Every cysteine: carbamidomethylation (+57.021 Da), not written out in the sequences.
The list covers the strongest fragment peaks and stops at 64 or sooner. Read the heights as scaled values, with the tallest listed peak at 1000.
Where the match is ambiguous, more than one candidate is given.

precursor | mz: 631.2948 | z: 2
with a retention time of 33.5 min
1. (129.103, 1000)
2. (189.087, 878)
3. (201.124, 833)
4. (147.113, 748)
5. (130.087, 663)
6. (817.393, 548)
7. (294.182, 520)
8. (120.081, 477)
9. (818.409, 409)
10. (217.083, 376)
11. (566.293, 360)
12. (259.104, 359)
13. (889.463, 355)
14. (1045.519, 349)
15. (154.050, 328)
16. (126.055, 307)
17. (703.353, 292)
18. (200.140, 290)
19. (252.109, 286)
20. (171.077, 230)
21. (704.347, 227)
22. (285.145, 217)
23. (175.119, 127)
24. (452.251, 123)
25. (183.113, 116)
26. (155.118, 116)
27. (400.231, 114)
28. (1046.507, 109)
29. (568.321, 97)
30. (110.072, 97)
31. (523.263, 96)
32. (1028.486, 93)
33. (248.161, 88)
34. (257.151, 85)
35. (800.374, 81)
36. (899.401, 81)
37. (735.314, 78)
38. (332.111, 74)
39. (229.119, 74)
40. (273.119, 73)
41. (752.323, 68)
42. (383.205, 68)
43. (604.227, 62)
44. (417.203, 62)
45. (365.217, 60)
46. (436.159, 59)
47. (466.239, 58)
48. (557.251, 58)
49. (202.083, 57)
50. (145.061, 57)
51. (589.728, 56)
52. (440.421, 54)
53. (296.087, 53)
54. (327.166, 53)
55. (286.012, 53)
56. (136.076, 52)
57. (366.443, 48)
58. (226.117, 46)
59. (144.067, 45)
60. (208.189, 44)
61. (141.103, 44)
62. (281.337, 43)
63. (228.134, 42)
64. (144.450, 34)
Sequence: SEN[Deamidated]INHNSAFK (confidence 0.98)
PTMs: deamidation on N3
Formula: C53H80N16O20
Calculated mass: 1260.5735 Da
Error: +1.2 ppm
Backbone bonds with an ion: 9 of 10
From protein: Complement component C6 (C6, P13671)
Residues: 290-300
Taxon: Homo sapiens
Fragment matches:
147.11  y1+
294.18  y2+
365.22  y3+
452.25  y4+
566.29  y5+
703.35  y6+
817.39  y7+
1045.52  y9+
523.26  y9++
217.08  b2+
332.11  b3+
129.10  y1-H2O+
130.09  y1-NH3+
800.37  y7-NH3+
1028.49  y9-NH3+
189.09  a2+
200.14  IN-CO internal
201.12  N[Deamidated]I-CO internal
202.08  NS internal
228.13  IN internal
229.12  N[Deamidated]I internal
252.11  NH internal
273.12  NSA internal
110.07  imm H
120.08  imm F

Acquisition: This sample is of Homo sapiens origin. The proteins were cleaved with trypsin. MS2 fragmentation method: HCD.